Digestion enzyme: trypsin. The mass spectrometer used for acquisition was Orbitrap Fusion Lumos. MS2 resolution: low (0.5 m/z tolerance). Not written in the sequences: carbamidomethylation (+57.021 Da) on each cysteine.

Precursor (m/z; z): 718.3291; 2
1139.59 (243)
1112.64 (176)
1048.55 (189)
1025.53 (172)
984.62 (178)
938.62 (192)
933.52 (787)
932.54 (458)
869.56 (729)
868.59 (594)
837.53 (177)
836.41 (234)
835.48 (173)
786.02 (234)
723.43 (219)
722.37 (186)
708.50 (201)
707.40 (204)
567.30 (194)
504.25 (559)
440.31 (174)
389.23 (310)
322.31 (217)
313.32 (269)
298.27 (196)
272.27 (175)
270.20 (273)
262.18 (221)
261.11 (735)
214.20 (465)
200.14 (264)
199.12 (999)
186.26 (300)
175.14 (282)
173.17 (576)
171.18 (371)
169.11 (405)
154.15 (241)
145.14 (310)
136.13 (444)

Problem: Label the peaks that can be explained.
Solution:
175.14  y1
722.37  y6
835.48  y7
932.54  y8
261.11  b2
504.25  b4
389.23  b3 or y3

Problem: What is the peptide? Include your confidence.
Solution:
  (+42.01)-SMQDPIADM(+15.99)LTR (99%)

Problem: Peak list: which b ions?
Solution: b2 and b4.

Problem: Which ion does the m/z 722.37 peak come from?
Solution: m/z 722.37 is y6: the last 6 residues (ADMLTR), charge 1+.